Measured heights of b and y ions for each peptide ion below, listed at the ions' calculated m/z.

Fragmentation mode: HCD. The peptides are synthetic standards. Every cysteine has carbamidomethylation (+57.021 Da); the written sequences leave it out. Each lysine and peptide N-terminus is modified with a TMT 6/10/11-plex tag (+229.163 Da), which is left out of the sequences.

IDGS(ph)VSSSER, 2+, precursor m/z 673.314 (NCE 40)
175.119	100 y1,
304.162	11 y2,
343.254	35 b1,
391.194	10 y3,
458.281	70 b2,
478.226	11 y4,
515.303	11 b3,
565.258	18 y5,
664.326	22 y6

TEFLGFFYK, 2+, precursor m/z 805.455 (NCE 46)
331.218	40 b1,
376.276	33 y1,
460.260	100 b2,
539.339	21 y2,
607.329	51 b3,
686.407	12 y3,
720.413	22 b4,
777.434	37 b5,
833.476	4 y4,
890.497	7 y5,
924.503	8 b6,
1003.581	2 y6,
1071.571	1 b7

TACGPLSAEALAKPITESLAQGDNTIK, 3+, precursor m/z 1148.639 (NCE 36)
331.218	13 b1,
376.276	49 y1,
402.255	13 b2,
489.360	13 y2,
562.286	15 b3,
590.407	8 y3,
619.307	16 b4,
704.450	31 y4,
819.477	6 y5,
829.444	14 b6,
864.990	100 b13^2,
876.499	23 y6,
913.516	4 b14^2,
916.476	11 b7,
970.058	15 b15^2,
987.513	12 b8,
1004.557	14 y7,
1020.582	8 b16^2,
1037.101	12 y15^2,
1072.620	9 y16^2,
1075.594	21 y8,
1085.103	15 b17^2,
1116.556	33 b9,
1128.619	15 b18^2,
1164.681	9 y18^2,
1185.161	8 b19^2,
1187.593	18 b10,
1220.680	15 b20^2,
1229.202	4 y19^2,
1264.720	5 y20^2,
1275.711	13 y10,
1284.709	8 b21^2,
1300.677	19 b11,
1308.236	4 y21^2,
1370.733	11 b23^2,
1371.714	19 b12,
1404.753	5 y11,
1441.816	4 y24^2,
1478.279	3 b25^2,
1505.801	11 y12,
1534.821	4 b26^2,
1618.885	3 y13,
1715.938	21 y14,
1728.972	8 b13

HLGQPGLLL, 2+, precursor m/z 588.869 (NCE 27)
245.186	15 y2,
333.200	7 b4^2,
367.229	2 b1,
381.727	2 b5^2,
410.237	65 b6^2,
466.779	100 b7^2,
480.313	2 b2,
512.344	24 y5,
523.321	35 b8^2,
537.335	3 b3,
665.393	45 b4,
819.467	6 b6,
932.552	20 b7,
1045.636	1 b8

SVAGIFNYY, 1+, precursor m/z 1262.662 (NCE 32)
317.202	21 b1,
345.145	3 y2,
416.271	36 b2,
487.308	40 b3,
544.329	100 b4,
657.413	87 b5,
804.482	43 b6,
918.525	56 b7,
1081.588	19 b8

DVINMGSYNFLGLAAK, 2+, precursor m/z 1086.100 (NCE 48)
345.197	100 b1,
376.276	13 y1,
444.266	37 b2,
447.313	9 y2,
518.350	6 y3,
557.350	14 b3,
631.434	2 y4,
671.393	16 b4,
688.456	3 y5,
802.433	3 b5,
859.455	3 b6,
946.487	3 b7

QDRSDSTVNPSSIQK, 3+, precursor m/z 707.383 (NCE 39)
252.671	3 y2^2,
309.213	2 y3^2,
315.182	7 b3^2,
358.229	6 b1,
358.698	3 b4^2,
376.276	65 y1,
416.212	78 b5^2,
444.771	24 y6^2,
459.728	11 b6^2,
473.256	19 b2,
504.334	88 y2,
510.251	37 b7^2,
559.786	24 b8^2,
616.807	100 b9^2,
617.418	30 y3,
629.357	2 b3,
665.333	14 b10^2,
704.450	45 y4,
708.849	14 b11^2,
716.389	1 b4,
752.365	9 b12^2,
791.482	28 y5,
808.908	2 b13^2,
824.447	5 y13^2,
831.416	9 b5,
872.937	2 b14^2,
881.960	2 y14^2,
888.535	41 y6,
918.448	2 b6,
1002.578	6 y7,
1019.496	8 b7,
1118.564	7 b8,
1232.607	16 b9,
1289.726	2 y10

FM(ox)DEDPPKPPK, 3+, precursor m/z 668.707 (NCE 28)
464.323	2 y4^2,
512.850	2 y5^2,
561.376	100 y6^2,
570.381	3 y3,
717.871	2 b8^2,
883.370	17 b5